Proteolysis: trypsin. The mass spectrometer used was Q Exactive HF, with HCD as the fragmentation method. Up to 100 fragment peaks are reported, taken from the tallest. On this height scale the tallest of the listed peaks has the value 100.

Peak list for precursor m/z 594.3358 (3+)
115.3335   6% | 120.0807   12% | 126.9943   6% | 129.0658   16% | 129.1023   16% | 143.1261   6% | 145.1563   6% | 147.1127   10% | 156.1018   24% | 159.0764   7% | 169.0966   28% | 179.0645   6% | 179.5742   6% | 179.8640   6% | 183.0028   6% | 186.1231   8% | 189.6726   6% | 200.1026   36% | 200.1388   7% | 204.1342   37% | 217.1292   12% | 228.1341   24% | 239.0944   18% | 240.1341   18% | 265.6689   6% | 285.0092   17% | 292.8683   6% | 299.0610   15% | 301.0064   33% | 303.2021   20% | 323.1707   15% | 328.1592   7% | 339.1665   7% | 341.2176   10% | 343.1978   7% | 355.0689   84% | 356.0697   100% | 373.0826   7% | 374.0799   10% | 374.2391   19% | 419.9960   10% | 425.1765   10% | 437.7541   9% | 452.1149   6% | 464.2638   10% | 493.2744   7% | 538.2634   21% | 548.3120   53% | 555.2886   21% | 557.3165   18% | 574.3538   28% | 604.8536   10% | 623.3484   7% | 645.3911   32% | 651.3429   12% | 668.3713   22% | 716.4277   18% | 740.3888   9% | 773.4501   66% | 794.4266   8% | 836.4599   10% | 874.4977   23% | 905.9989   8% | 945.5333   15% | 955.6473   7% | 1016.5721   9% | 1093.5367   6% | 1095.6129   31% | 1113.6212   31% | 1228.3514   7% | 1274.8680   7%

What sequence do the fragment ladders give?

The uncharged mass of the precursor at m/z 594.3358 (3+) is 1779.986 Da.

y series, read from the C-terminus, starting from water plus a proton (19.018):
y1 147.1127: +128.0949 = K
y2 204.1342: +57.0215 = G
y3 303.2021: +99.0679 = V
y4 374.2391: +71.0370 = A
y(n) 574.3538: +200.1147 = possibly L/I + S, or T + V (order not shown)
y(n) 645.3911: +71.0373 = A
y(n) 716.4277: +71.0366 = A
y(n) 773.4501: +57.0224 = G
y(n) 874.4977: +101.0476 = T
y(n) 945.5333: +71.0356 = A
y(n) 1016.5721: +71.0388 = A
y(n) 1113.6212: +97.0491 = P
Subtract the last y ion from the whole peptide (MH+): 667.37 = an unresolved gap

Beginning at a proton (1.007), read the b ions from the N-terminus:
b(n) 129.0658: +128.0585 = possibly Q, or A + G (order not shown)
b(n) 200.1026: +71.0368 = A
b(n) 328.1592: +128.0566 = Q
b(n) 555.2886: +227.1294 = possibly A + R, or L/I + N, or Q + V (order not shown)
b(n) 668.3713: +113.0827 = L/I
b(n) 836.4599: +168.0886 = possibly A + P (order not shown)

From these steps alone: [128.0585]AQ[227.1294]LPAATGAA[200.1147]AVGK. Mass does not tell L from I, so L stands for either.

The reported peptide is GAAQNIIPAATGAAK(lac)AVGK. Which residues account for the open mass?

GA accounts for the 128.0585 gap (calc. 128.059).
NI accounts for the 227.1294 gap (calc. 227.127).
K(lac) accounts for the 200.1147 gap (calc. 200.116).
Whole peptide: calculated 1779.984 Da, measured 1779.986.

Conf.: 90%
Peaks accounted for:
129.0658 b2+
129.1023 y1-H2O+
147.1127 y1+
159.0764 internal-TG
169.0966 internal-PA
186.1231 y2-H2O+
200.1026 b3+
200.1388 internal-NI-CO
204.1342 y2+
228.1341 internal-NI
240.1341 internal-PAA
303.2021 y3+
328.1592 b4+
341.2176 internal-NII
343.1978 internal-AAK(lac)
374.2391 y4+
425.1765 b5-NH3+
437.7541 y9++
464.2638 y10-H2O++
538.2634 b6-NH3+
548.3120 y12-H2O++
555.2886 b6+
557.3165 y12++
574.3538 y5+
604.8536 y13-H2O++
645.3911 y6+
651.3429 b7-NH3+
668.3713 b7+
716.4277 y7+
773.4501 y8+
836.4599 b9+
874.4977 y9+
945.5333 y10+
1016.5721 y11+
1095.6129 y12-H2O+
1113.6212 y12+